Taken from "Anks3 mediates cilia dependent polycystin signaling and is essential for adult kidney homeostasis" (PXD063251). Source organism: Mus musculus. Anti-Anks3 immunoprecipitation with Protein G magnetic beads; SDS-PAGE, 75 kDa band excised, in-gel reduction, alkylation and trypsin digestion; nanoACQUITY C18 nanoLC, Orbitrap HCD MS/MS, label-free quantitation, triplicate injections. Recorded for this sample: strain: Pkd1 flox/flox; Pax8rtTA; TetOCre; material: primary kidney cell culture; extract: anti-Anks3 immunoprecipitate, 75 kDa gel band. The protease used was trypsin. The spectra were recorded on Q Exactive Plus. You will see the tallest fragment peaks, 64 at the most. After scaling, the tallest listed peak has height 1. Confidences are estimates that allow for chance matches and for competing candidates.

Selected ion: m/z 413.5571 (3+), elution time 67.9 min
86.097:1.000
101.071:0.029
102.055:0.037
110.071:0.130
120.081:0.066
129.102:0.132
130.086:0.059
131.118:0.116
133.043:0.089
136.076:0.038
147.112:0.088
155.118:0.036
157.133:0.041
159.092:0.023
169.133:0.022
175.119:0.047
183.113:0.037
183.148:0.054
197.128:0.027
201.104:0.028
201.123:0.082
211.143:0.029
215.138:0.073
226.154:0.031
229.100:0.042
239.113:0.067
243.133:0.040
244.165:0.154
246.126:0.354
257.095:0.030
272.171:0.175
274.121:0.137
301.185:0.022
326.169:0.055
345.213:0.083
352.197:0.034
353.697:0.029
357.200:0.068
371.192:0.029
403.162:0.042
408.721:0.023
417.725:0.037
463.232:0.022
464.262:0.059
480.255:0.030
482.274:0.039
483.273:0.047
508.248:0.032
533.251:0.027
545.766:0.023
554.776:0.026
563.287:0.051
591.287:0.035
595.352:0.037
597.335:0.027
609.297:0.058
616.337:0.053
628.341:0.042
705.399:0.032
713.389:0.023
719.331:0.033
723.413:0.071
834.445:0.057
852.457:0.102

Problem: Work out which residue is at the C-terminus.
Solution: K (lysine).

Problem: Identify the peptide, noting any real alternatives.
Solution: IC[+57.0215]LEQLHTPK (near certain)

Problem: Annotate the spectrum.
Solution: 147.112: y1 | 244.165: y2 | 345.213: y3 | 482.274: y4 | 595.352: y5 | 723.413: y6 | 852.457: y7 | 483.273: y8++ | 563.287: y9++ | 274.121: b2 | 129.102: y1-H2O | 130.086: y1-NH3 | 226.154: y2-H2O | 464.262: y4-H2O | 705.399: y6-H2O | 353.697: y6-NH3++ | 834.445: y7-H2O | 417.725: y7-H2O++ | 554.776: y9-NH3++ | 246.126: a2 | 215.138: int. LE-CO | 239.113: int. HT | 243.133: int. LE | 352.197: int. LHT | 371.192: int. LEQ | 403.162: int. C[+57.0215]LE | 480.255: int. QLHT | 508.248: int. EQLH | 86.097: immonium L/I | 101.071: immonium Q | 102.055: immonium E | 110.071: immonium H | 133.043: immonium C(cam)

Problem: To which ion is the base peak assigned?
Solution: It is immonium L/I at m/z 86.097: the immonium ion of leucine or isoleucine.

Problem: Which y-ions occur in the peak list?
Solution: y1, y2, y3, y4, y5, y6, y7, y8 and y9.